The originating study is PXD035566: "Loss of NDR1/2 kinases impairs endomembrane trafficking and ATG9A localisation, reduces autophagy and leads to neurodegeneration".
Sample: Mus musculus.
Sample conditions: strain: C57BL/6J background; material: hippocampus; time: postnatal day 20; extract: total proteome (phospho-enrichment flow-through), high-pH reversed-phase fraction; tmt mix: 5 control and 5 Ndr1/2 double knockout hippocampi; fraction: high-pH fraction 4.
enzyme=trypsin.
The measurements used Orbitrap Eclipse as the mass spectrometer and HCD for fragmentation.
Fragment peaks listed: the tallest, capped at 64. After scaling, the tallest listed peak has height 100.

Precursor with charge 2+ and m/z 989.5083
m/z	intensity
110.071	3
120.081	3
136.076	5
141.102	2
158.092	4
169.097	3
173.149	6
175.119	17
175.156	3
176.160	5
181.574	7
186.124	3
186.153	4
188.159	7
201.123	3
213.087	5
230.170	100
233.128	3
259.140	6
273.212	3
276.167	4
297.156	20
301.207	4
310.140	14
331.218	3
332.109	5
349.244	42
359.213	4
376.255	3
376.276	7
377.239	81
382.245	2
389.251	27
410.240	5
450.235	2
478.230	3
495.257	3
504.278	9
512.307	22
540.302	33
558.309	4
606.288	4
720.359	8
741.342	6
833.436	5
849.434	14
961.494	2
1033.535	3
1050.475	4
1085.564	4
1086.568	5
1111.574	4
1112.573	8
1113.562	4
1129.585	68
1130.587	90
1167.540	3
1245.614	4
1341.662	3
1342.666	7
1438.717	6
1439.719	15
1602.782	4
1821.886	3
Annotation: 175.119 is y(1) +R | 276.167 is y(2) +T | 389.251 is y(3) +I | 504.278 is y(4) +D | 720.359 is y(6) +SE | 833.436 is y(7) +L | 961.494 is y(8) +Q | 1129.585 is y(10) +PA | 1341.662 is y(12) +PD | 1438.717 is y(13) +P | 377.239 is b(1) +[TMT6plex]-F | 540.302 is b(2) +Y | 849.434 is b(5) +PPD | 158.092 is y(1)-NH3 | 259.140 is y(2)-NH3 | 1111.574 is y(10)-H2O | 349.244 is a(1) | 512.307 is a(2) | 141.102 is PA-CO internal | 169.097 is PA internal | 201.123 is LS internal | 213.087 is PD internal | 297.156 is PAQ internal | 310.140 is PPD internal | 332.109 is SED internal | 410.240 is PAQL internal | 478.230 is PPDPA internal | 606.288 is PPDPAQ internal | 120.081 is immonium F | 136.076 is immonium Y | 230.170 is tag ion | 1130.587 is y(10) iso1
Likeliest peptide: [TMT6plex]-FYPPDPAQLSEDITR
Posterior probability: 0.99
Mods: a TMT 6/10/11-plex tag on the N-terminus | Molecular formula: C87[13C]4H137N20[15N]O28 | Monoisotopic mass: 1977.0046 Da | Explained intensity: 81% | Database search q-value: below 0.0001 | Neutral mass: 1977.002 Da